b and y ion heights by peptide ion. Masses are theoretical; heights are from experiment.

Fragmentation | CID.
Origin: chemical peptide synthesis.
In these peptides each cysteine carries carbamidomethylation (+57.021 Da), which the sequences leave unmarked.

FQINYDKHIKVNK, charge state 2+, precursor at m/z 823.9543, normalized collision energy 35
m/z=261.1557, y=12, ion=y2
m/z=276.1343, y=25, ion=b2
m/z=360.2242, y=24, ion=y3
m/z=389.2183, y=9, ion=b3
m/z=455.2269, y=1, ion=b7(2+)
m/z=488.3191, y=24, ion=y4
m/z=503.2613, y=6, ion=b4
m/z=523.7563, y=2, ion=b8(2+)
m/z=572.8273, y=2, ion=y9(2+)
m/z=580.2984, y=5, ion=b9(2+)
m/z=601.4032, y=15, ion=y5
m/z=629.8488, y=13, ion=y10(2+)
m/z=644.3458, y=18, ion=b10(2+)
m/z=666.3246, y=11, ion=b5
m/z=686.3908, y=36, ion=y11(2+)
m/z=693.8801, y=38, ion=b11(2+)
m/z=738.4621, y=43, ion=y6
m/z=750.9016, y=100, ion=b12(2+)
m/z=781.3515, y=33, ion=b6
m/z=866.5571, y=60, ion=y7
m/z=909.4465, y=12, ion=b7
m/z=981.5840, y=22, ion=y8
m/z=1046.5054, y=3, ion=b8
m/z=1144.6473, y=19, ion=y9
m/z=1159.5895, y=58, ion=b9
m/z=1258.6902, y=28, ion=y10
m/z=1287.6844, y=27, ion=b10
m/z=1371.7743, y=17, ion=y11
m/z=1386.7528, y=30, ion=b11
m/z=1500.7958, y=2, ion=b12

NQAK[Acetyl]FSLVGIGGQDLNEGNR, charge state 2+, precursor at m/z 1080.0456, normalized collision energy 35
m/z=346.1833, y=2, ion=y3
m/z=475.2259, y=3, ion=y4
m/z=484.2514, y=5, ion=b4
m/z=589.2689, y=9, ion=y5
m/z=615.2971, y=1, ion=y12(2+)
m/z=631.3198, y=6, ion=b5
m/z=702.3529, y=7, ion=y6
m/z=718.3519, y=2, ion=b6
m/z=785.9149, y=1, ion=b15(2+)
m/z=817.3799, y=11, ion=y7
m/z=831.4359, y=6, ion=b7
m/z=923.4763, y=4, ion=y17(2+)
m/z=930.5043, y=25, ion=b8
m/z=935.9683, y=1, ion=b18(2+)
m/z=945.4385, y=4, ion=y8
m/z=958.9949, y=3, ion=y18(2+)
m/z=987.5258, y=7, ion=b9
m/z=1002.4599, y=17, ion=y9
m/z=1023.0242, y=1, ion=y19(2+)
m/z=1059.4813, y=79, ion=y10
m/z=1100.6099, y=12, ion=b10
m/z=1157.6313, y=5, ion=b11
m/z=1172.5654, y=12, ion=y11
m/z=1214.6528, y=2, ion=b12
m/z=1229.5869, y=100, ion=y12
m/z=1328.6553, y=25, ion=y13
m/z=1342.7114, y=3, ion=b13
m/z=1441.7394, y=7, ion=y14
m/z=1457.7383, y=2, ion=b14
m/z=1528.7714, y=15, ion=y15
m/z=1570.8224, y=3, ion=b15
m/z=1675.8398, y=8, ion=y16
m/z=1684.8654, y=2, ion=b16
m/z=1813.9080, y=2, ion=b17
m/z=1845.9453, y=2, ion=y17
m/z=1916.9824, y=1, ion=y18

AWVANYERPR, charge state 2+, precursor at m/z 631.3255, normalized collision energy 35
m/z=258.1237, y=100, ion=b2
m/z=272.1717, y=57, ion=y2
m/z=357.1921, y=33, ion=b3
m/z=360.6930, y=3, ion=y5(2+)
m/z=417.7145, y=21, ion=y6(2+)
m/z=428.2728, y=99, ion=y3
m/z=453.2330, y=28, ion=y7(2+)
m/z=495.7432, y=4, ion=b8(2+)
m/z=502.7672, y=43, ion=y8(2+)
m/z=542.2722, y=10, ion=b5
m/z=544.2696, y=3, ion=b9(2+)
m/z=557.3154, y=24, ion=y4
m/z=595.8069, y=43, ion=y9(2+)
m/z=705.3355, y=13, ion=b6
m/z=720.3787, y=25, ion=y5
m/z=834.3781, y=26, ion=b7
m/z=905.4588, y=36, ion=y7
m/z=990.4792, y=47, ion=b8
m/z=1004.5272, y=18, ion=y8
m/z=1087.5320, y=7, ion=b9

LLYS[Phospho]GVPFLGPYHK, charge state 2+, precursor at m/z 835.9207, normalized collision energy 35
m/z=431.2345, y=2, ion=y7(2+)
m/z=479.7609, y=2, ion=y8(2+)
m/z=544.2878, y=7, ion=y4
m/z=557.2371, y=1, ion=b4
m/z=601.3093, y=18, ion=y5
m/z=614.2585, y=1, ion=b5
m/z=641.3050, y=3, ion=y11(2+)
m/z=713.3270, y=9, ion=b6
m/z=714.3933, y=14, ion=y6
m/z=722.8367, y=7, ion=y12(2+)
m/z=762.8680, y=3, ion=b13(2+)
m/z=779.3787, y=6, ion=y13(2+)
m/z=810.3798, y=7, ion=b7
m/z=861.4617, y=2, ion=y7
m/z=957.4481, y=1, ion=b8
m/z=958.5145, y=100, ion=y8
m/z=1057.5829, y=2, ion=y9
m/z=1070.5322, y=4, ion=b9
m/z=1114.6044, y=6, ion=y10
m/z=1127.5537, y=2, ion=b10
m/z=1281.6028, y=1, ion=y11
m/z=1444.6661, y=1, ion=y12

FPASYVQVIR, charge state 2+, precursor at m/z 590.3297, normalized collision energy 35
m/z=175.1190, y=1, ion=y1
m/z=245.1284, y=9, ion=b2
m/z=288.2030, y=4, ion=y2
m/z=316.1656, y=6, ion=b3
m/z=387.2714, y=6, ion=y3
m/z=389.2345, y=1, ion=y6(2+)
m/z=403.1976, y=5, ion=b4
m/z=468.2691, y=3, ion=y8(2+)
m/z=515.3300, y=22, ion=y4
m/z=516.7955, y=100, ion=y9(2+)
m/z=566.2609, y=12, ion=b5
m/z=614.3984, y=22, ion=y5
m/z=665.3293, y=5, ion=b6
m/z=777.4617, y=22, ion=y6
m/z=793.3879, y=2, ion=b7
m/z=864.4938, y=40, ion=y7
m/z=892.4564, y=3, ion=b8
m/z=935.5309, y=35, ion=y8
m/z=1005.5404, y=4, ion=b9
m/z=1032.5836, y=3, ion=y9

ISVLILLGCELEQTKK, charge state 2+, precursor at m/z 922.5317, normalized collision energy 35
m/z=300.1918, y=3, ion=b3
m/z=376.2554, y=2, ion=y3
m/z=413.2758, y=10, ion=b4
m/z=504.3140, y=5, ion=y4
m/z=526.3599, y=13, ion=b5
m/z=603.3134, y=1, ion=y10(2+)
m/z=633.3566, y=6, ion=y5
m/z=639.4440, y=12, ion=b6
m/z=659.8554, y=4, ion=y11(2+)
m/z=716.3974, y=6, ion=y12(2+)
m/z=746.4407, y=7, ion=y6
m/z=752.5280, y=4, ion=b7
m/z=772.9395, y=12, ion=y13(2+)
m/z=809.5495, y=5, ion=b8
m/z=822.4737, y=8, ion=y14(2+)
m/z=849.4789, y=3, ion=b15(2+)
m/z=865.9897, y=7, ion=y15(2+)
m/z=875.4833, y=8, ion=y7
m/z=969.5801, y=2, ion=b9
m/z=1035.5139, y=18, ion=y8
m/z=1092.5354, y=100, ion=y9
m/z=1098.6228, y=4, ion=b10
m/z=1205.6195, y=45, ion=y10
m/z=1211.7068, y=3, ion=b11
m/z=1318.7035, y=44, ion=y11
m/z=1340.7494, y=5, ion=b12
m/z=1431.7876, y=12, ion=y12
m/z=1468.8080, y=3, ion=b13
m/z=1544.8716, y=2, ion=y13
m/z=1569.8557, y=3, ion=b14
m/z=1697.9506, y=2, ion=b15

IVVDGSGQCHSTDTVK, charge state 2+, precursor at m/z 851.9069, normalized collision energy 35
m/z=246.1812, y=2, ion=y2
m/z=312.2282, y=3, ion=b3
m/z=347.2289, y=20, ion=y3
m/z=427.2551, y=9, ion=b4
m/z=462.2558, y=7, ion=y4
m/z=563.3035, y=10, ion=y5
m/z=566.7562, y=8, ion=y10(2+)
m/z=571.3086, y=2, ion=b6
m/z=610.2722, y=6, ion=y11(2+)
m/z=621.2826, y=4, ion=b12(2+)
m/z=628.3301, y=2, ion=b7
m/z=638.7830, y=88, ion=y12(2+)
m/z=650.3356, y=26, ion=y6
m/z=678.7961, y=4, ion=b13(2+)
m/z=696.2964, y=43, ion=y13(2+)
m/z=729.3199, y=9, ion=b14(2+)
m/z=745.8306, y=100, ion=y14(2+)
m/z=756.3887, y=9, ion=b8
m/z=778.8541, y=2, ion=b15(2+)
m/z=787.3945, y=38, ion=y7
m/z=795.3649, y=9, ion=y15(2+)
m/z=916.4193, y=4, ion=b9
m/z=947.4251, y=28, ion=y8
m/z=1053.4781, y=18, ion=b10
m/z=1075.4836, y=7, ion=y9
m/z=1132.5051, y=32, ion=y10
m/z=1140.5103, y=10, ion=b11
m/z=1219.5372, y=14, ion=y11
m/z=1241.5579, y=5, ion=b12
m/z=1276.5586, y=36, ion=y12
m/z=1356.5848, y=26, ion=b13
m/z=1391.5856, y=22, ion=y13
m/z=1457.6326, y=6, ion=b14
m/z=1490.6541, y=14, ion=y14
m/z=1556.7009, y=10, ion=b15

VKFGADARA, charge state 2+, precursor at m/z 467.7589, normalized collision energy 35
m/z=228.1707, y=22, ion=b2
m/z=246.1561, y=2, ion=y2
m/z=317.1932, y=29, ion=y3
m/z=354.1772, y=1, ion=y7(2+)
m/z=375.2391, y=9, ion=b3
m/z=418.2247, y=19, ion=y8(2+)
m/z=423.2350, y=28, ion=b8(2+)
m/z=432.2605, y=9, ion=b4
m/z=503.2976, y=3, ion=b5
m/z=560.2787, y=21, ion=y6
m/z=618.3246, y=21, ion=b6
m/z=707.3471, y=100, ion=y7
m/z=845.4628, y=1, ion=b8